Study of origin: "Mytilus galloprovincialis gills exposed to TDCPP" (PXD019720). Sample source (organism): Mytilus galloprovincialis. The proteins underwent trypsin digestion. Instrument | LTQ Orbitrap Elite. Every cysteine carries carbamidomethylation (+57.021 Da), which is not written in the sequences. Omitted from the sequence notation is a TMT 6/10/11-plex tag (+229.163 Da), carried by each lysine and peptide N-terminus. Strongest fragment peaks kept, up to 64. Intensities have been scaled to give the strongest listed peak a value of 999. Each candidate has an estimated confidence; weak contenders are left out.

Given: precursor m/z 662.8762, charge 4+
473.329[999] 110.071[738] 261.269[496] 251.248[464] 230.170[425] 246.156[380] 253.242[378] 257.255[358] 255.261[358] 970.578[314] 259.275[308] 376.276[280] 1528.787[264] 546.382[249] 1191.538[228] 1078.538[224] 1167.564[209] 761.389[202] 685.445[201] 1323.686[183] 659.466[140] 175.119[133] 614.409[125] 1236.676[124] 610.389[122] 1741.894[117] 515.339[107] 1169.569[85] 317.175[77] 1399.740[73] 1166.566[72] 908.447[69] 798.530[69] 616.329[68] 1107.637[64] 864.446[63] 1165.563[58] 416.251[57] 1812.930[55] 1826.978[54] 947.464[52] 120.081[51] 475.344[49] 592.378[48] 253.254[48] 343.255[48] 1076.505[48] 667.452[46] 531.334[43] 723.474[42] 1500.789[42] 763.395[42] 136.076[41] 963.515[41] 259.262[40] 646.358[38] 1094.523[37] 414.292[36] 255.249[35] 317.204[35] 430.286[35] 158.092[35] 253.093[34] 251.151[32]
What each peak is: 110.071 [imm H]; 136.076 [imm Y]; 230.170 [whole tag]; 343.255 [b1]; 376.276 [y1]; 414.292 [b2]; 473.329 [y2]; 515.339 [b3]; 592.378 [y3-H2O]; 610.389 [y3]; 614.409 [b4]; 685.445 [b5]; 723.474 [y4]; 798.530 [b6]; 963.515 [b17^2]; 970.578 [b8]; 1107.637 [b9]; 1236.676 [b10]; 1399.740 [b11]; 1500.789 [a12]; 1528.787 [b12]; 1741.894 [b15]; 1812.930 [b16]
Possible identities:
#1 LATVAIGDHEYEVGGAIIHPK, probability 99%
Elemental formula: C115[13C]8H196N28[15N]2O34
Share of listed intensity explained: 44%
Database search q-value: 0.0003
Source protein: Prenylcysteine oxidase / farnesylcysteine lyase (MGAL_10B029304, A0A8B6ET55)
Protein positions: 66-86
Species: Mytilus galloprovincialis
Observed mass: 2647.476 Da
Stretches of unproven order: G7-D8, V13-G15
Probably co-isolated: WAEFTVDAR/2 at m/z 662.35, with 175.119 [y1]; 246.156 [y2]; 616.329 [b3]; 763.395 [b4]; 864.446 [b5]; 908.447 [y8]; 1078.538 [b7]